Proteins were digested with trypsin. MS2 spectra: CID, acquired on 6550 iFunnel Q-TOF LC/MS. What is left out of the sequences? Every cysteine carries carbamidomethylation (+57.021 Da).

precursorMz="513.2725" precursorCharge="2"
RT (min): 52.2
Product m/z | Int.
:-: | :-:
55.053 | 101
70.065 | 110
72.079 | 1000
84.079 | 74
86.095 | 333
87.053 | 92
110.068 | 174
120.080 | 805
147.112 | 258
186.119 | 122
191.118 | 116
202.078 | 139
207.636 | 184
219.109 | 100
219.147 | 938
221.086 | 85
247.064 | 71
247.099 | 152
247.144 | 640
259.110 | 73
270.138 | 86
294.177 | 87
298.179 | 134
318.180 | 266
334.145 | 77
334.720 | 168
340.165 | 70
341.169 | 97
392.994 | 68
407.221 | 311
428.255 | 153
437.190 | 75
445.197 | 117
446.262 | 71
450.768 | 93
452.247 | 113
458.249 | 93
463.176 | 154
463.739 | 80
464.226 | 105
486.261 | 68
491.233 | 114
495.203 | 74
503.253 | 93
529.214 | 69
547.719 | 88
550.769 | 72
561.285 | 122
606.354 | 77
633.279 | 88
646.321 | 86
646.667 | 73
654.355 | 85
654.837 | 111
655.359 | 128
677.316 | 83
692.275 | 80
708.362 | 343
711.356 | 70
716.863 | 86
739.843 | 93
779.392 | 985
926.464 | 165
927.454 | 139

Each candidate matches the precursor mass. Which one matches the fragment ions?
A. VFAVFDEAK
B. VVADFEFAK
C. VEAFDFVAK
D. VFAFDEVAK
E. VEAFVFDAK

D fits best.

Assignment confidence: firm
Fragment assignments:
- 72.079: imm. V
- 120.080: imm. F
- 147.112: y1
- 219.147: a2
- 247.144: b2
- 318.180: b3
- 428.255: y4-H2O
- 446.262: y4
- 463.739: y8++
- 561.285: y5
- 708.362: y6
- 779.392: y7
- 926.464: y8